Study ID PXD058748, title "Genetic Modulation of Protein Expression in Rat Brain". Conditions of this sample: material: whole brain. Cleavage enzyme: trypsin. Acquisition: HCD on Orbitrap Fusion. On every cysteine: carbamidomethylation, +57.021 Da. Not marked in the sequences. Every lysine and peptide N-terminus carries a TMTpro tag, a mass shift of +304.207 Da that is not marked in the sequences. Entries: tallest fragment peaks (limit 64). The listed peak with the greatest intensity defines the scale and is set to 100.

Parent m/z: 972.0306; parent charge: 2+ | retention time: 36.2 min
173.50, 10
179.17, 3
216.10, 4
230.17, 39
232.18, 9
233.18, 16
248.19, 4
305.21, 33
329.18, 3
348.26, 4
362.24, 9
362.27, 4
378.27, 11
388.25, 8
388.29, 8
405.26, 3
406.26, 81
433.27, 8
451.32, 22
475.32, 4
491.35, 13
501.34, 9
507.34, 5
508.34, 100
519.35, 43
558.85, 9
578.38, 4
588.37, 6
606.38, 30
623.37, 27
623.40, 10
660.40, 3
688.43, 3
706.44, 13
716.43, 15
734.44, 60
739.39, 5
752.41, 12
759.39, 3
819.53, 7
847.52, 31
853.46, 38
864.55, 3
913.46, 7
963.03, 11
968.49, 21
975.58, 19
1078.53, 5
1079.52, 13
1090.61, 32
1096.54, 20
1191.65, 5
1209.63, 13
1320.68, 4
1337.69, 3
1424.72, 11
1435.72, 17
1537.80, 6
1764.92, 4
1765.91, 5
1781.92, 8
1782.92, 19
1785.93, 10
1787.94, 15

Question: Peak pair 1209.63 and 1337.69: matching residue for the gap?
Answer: Measured gap 128.06 versus residue mass 128.06: a match to glutamine (Q).

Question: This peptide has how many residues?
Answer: The peptide is 12 residues long.

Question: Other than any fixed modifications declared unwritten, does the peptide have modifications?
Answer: No modifications to list.

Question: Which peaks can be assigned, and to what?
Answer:
m/z 451.32: y1 +K
m/z 508.34: y2 +G
m/z 623.37: y3 +D
m/z 752.41: y4 +E
m/z 853.46: y5 +T
m/z 968.49: y6 +D
m/z 1096.54: y7 +Q
m/z 1209.63: y8 +I
m/z 1337.69: y9 +Q
m/z 1424.72: y10 +S
m/z 1537.80: y11 +I
m/z 406.26: b1 +T
m/z 519.35: b2 +I
m/z 606.38: b3 +S
m/z 734.44: b4 +Q
m/z 847.52: b5 +I
m/z 975.58: b6 +Q
m/z 1090.61: b7 +D
m/z 1191.65: b8 +T
m/z 1435.72: b10 +ED
m/z 1078.53: y7-H2O
m/z 1079.52: y7-NH3
m/z 501.34: b2-H2O
m/z 588.37: b3-H2O
m/z 716.43: b4-H2O
m/z 378.27: a1
m/z 491.35: a2
m/z 578.38: a3
m/z 706.44: a4
m/z 819.53: a5
m/z 963.03: precursor-H2O(2+)
m/z 216.10: int(SQ)
m/z 329.18: int(ISQ)
m/z 305.21: whole tag

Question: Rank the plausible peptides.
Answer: {"TISQIQDTEDGK": "99%"}